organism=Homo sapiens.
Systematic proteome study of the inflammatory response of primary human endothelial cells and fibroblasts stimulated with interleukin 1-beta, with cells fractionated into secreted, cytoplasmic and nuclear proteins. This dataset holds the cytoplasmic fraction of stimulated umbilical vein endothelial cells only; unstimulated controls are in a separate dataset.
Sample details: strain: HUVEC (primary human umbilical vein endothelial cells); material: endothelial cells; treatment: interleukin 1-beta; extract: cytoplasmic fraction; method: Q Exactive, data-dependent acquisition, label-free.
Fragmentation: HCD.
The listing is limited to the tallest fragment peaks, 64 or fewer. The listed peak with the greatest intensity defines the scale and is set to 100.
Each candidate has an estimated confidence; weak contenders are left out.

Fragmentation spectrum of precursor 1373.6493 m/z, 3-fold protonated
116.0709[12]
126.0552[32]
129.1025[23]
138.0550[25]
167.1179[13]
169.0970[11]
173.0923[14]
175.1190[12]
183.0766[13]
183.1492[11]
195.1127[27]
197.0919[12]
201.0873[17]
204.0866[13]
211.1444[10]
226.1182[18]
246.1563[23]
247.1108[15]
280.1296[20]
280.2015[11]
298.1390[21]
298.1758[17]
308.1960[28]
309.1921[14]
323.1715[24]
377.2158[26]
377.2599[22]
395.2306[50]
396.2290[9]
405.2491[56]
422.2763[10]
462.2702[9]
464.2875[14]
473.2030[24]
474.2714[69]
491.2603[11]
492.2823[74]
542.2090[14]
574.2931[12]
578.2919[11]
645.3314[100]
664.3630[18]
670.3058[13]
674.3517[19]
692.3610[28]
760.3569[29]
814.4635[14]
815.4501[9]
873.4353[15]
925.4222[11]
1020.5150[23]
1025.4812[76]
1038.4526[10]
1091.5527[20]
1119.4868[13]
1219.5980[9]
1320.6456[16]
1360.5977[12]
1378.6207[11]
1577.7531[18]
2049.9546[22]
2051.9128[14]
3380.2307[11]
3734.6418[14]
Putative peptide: EAPPPLSPPQPASPAEEDKMPPYDEQTQAFIDAAQEAR - 90%
Mods: none
Mass error: +1.1 ppm
Explained intensity: 62%
Protein match: Glucosidase 2 subunit beta (PRKCSH, P14314)
Taxon: Homo sapiens
Precursor neutral mass: 4117.926 Da
Labelled peaks:
173.0923,a2
175.1190,y1
183.0766,b2-H2O
201.0873,b2
246.1563,y2
280.1296,b3-H2O
298.1390,b3
298.1758,internal PLS
308.1960,internal PPL
323.1715,y6++
395.2306,internal PPLS
405.2491,internal PPPL
473.2030,internal PPYD
491.2603,internal PPQPA
492.2823,internal PPPLS
542.2090,internal PAEED
574.2931,y5
578.2919,internal PPQPAS
645.3314,y6
664.3630,a7
670.3058,internal PAEEDK
674.3517,b7-H2O
692.3610,b7
760.3569,y7
873.4353,y8
1020.5150,y9
1025.4812,y18++
1091.5527,y10
1219.5980,y11
1320.6456,y12
1577.7531,y14
2049.9546,y18